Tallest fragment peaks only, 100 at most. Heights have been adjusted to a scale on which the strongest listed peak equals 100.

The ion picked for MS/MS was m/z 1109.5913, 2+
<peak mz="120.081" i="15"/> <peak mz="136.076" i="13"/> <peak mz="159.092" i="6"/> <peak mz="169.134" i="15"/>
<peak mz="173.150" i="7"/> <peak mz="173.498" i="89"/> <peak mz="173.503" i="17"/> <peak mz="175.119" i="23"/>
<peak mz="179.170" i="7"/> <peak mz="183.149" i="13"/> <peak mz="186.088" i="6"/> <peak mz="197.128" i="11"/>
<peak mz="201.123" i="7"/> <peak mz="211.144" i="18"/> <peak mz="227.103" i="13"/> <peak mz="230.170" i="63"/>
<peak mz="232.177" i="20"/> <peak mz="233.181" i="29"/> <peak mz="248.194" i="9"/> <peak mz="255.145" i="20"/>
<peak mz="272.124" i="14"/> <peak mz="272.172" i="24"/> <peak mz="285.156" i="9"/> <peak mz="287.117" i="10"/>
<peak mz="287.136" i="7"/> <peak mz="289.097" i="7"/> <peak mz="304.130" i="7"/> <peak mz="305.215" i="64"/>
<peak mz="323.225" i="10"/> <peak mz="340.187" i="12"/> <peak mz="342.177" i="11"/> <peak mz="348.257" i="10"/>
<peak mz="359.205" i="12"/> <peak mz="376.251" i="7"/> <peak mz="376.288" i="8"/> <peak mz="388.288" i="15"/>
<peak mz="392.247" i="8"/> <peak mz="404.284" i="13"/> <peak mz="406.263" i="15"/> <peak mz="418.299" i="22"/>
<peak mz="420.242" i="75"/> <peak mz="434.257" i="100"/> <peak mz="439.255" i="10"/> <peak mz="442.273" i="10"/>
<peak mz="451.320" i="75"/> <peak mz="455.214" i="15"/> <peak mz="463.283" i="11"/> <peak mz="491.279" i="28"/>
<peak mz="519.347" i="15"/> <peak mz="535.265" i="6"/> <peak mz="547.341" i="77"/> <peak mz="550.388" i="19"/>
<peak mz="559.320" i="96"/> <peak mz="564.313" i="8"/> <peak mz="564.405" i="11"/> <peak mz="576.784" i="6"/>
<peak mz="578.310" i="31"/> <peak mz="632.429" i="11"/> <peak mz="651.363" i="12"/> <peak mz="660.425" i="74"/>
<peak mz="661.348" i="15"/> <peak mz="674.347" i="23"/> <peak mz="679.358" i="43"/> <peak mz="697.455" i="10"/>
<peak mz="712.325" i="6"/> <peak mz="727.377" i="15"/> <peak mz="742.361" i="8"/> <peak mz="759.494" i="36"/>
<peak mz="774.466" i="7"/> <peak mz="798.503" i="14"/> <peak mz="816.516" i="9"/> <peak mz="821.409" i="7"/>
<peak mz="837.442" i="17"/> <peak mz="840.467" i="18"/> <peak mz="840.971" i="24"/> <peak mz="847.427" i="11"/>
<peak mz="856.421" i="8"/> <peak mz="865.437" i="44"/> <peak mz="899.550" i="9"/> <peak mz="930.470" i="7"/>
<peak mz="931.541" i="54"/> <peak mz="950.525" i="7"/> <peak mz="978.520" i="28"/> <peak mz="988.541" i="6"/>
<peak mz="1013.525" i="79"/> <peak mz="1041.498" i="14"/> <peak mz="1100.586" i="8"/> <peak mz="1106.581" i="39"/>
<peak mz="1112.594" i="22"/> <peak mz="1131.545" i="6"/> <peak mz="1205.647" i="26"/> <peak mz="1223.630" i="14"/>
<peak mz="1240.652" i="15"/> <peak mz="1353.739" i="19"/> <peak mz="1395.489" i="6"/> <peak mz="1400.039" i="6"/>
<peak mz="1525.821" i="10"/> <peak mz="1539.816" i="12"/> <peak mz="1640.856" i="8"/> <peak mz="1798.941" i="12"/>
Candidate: (+304.21)-DASTWIQVPLEDTVSPR (0.99)
Theoretical neutral mass: 2217.1602 Da
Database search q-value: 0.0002
Protein match: Interleukin-6 receptor subunit beta (Il6st, P40190)
Location: 264-280
Species: Rattus norvegicus
Residues the ladder does not order: P9-E11, T13-V14
Peak annotations: 159.092 immonium W, 175.119 y1, 255.145 y2-NH3, 272.172 y2, 305.215 whole tag, 340.187 int. PLE, 342.177 y3-NH3, 359.205 y3, 392.247 a1, 420.242 b1, 439.255 int. VPLE, 455.214 int. PLED, 463.283 a2, 491.279 b2, 559.320 y5, 578.310 b3, 651.363 a4, 661.348 b4-H2O, 674.347 y6, 679.358 b4, 837.442 a5, 847.427 b5-H2O, 865.437 b5, 950.525 a6, 978.520 b6, 1013.525 y9, 1100.586 parent-H2O 2+, 1106.581 b7, 1112.594 y10, 1205.647 b8, 1223.630 y11-NH3, 1240.652 y11, 1353.739 y12, 1539.816 y13, 1640.856 y14, 1798.941 y16

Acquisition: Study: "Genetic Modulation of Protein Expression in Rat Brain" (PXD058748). The sample material stems from Rattus norvegicus. Conditions of this sample: material: whole brain. Proteins were proteolysed with trypsin. Spectra were acquired by HCD fragmentation; the instrument was Orbitrap Fusion.